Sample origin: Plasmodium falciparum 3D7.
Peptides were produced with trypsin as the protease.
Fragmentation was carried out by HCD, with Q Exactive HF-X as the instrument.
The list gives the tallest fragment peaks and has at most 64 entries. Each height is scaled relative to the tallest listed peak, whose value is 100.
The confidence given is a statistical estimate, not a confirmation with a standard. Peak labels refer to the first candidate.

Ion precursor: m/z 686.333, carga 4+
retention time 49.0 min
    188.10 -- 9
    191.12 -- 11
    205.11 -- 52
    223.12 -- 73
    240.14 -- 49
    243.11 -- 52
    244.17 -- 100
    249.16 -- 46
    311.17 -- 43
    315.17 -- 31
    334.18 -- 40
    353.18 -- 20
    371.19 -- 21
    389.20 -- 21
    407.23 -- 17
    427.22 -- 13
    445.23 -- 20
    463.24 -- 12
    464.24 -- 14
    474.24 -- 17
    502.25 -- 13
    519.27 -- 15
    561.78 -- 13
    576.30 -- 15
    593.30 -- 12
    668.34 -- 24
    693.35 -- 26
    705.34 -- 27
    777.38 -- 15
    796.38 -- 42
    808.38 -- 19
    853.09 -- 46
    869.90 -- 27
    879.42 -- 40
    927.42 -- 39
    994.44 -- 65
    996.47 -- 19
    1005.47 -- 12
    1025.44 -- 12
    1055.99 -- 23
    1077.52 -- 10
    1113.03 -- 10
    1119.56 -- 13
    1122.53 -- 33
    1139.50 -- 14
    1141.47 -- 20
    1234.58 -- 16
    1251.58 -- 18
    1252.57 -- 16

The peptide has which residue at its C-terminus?
K = lysine.

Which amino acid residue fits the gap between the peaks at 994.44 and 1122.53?
The match is lysine (K): gap 128.09, residue mass 128.09.

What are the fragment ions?
y2 +PK 244.17; y3 +Y 407.23; y6 +ATN 693.35; y7 +D 808.38; y8 +A 879.42; y9 +D 994.44; y10 +K 1122.53; y10(2+) 561.78; y11 +E 1251.58; y16(2+) 869.90; y17(2+) +N(deam) 927.42; y19(2+) +EK 1055.99; y21(3+) +YI 796.38; y23(3+) +GI 853.09; b3 +GQG 243.11; b5 +IY 519.27; y11-NH3 1234.58; KDA internal 315.17; GIY internal 334.18

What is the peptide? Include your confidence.
GQGIYIEKN(deam)GETSIEKDADATNYPK
Assignment confidence: 95%

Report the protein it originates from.
Glideosome-associated protein 50 (GAP50, Q8I2X3), residues 119 to 143.